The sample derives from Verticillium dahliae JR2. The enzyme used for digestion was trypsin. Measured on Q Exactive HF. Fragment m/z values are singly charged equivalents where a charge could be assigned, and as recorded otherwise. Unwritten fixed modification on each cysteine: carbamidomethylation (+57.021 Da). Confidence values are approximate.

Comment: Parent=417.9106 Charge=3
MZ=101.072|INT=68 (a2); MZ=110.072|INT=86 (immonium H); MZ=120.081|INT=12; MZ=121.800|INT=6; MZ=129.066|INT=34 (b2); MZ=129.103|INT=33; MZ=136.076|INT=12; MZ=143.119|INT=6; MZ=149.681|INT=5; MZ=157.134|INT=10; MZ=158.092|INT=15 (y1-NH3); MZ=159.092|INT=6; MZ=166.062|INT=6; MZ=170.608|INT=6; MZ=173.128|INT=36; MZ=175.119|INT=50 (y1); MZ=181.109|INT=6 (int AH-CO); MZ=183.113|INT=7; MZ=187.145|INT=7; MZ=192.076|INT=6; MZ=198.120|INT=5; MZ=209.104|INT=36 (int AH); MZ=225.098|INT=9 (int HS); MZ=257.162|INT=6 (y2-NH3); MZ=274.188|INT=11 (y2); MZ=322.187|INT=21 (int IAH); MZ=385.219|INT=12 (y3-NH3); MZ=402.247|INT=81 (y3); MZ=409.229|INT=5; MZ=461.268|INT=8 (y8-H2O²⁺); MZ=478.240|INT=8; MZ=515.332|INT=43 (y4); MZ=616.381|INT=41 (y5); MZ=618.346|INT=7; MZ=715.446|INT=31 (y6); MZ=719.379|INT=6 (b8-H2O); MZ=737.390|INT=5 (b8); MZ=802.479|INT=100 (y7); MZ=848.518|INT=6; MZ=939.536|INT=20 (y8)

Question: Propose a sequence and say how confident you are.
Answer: GAIAHSVTIQVR
Chance of being right: 99%
Close rivals: -